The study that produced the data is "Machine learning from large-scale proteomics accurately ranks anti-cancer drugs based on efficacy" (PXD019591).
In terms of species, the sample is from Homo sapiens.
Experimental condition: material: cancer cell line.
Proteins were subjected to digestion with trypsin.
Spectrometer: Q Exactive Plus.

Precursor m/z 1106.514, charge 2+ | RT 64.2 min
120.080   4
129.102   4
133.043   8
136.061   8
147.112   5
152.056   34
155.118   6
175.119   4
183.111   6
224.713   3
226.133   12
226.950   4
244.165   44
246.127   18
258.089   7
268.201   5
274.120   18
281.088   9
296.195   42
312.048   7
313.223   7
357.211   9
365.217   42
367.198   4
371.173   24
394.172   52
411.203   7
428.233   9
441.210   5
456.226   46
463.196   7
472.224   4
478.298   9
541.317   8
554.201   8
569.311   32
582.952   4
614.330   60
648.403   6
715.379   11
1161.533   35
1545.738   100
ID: S[Phospho]LLC[Carbamidomethyl]LPSSISC[Carbamidomethyl]AQTPC[Carbamidomethyl]IPK (confident)
Modifications: phosphorylation on S1, carbamidomethylation on C4, carbamidomethylation on C11 and carbamidomethylation on C16
Formula: C90H155N24O32PS3
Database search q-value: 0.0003
Observed mass: 2211.013 Da
Peak assignments: 1545.738: y14 | 614.330: y5 | 394.172: b3 | 456.226: b4-98 | 244.165: y2 | 296.195: b3-98 | 1161.533: y10 | 569.311: b5-98 | 371.173: int(C[Carbamidomethyl]LP) | 274.120: int(LC[Carbamidomethyl]) | 246.127: int(LC[Carbamidomethyl]-28) | 715.379: y6 | 281.088: b2 | 133.043: imm. C(cam) | 554.201: b4 | 258.089: int(PC[Carbamidomethyl]) | 183.111: b2-98 | 147.112: y1 | 472.224: int(TPC[Carbamidomethyl]I) | 129.102: y1-18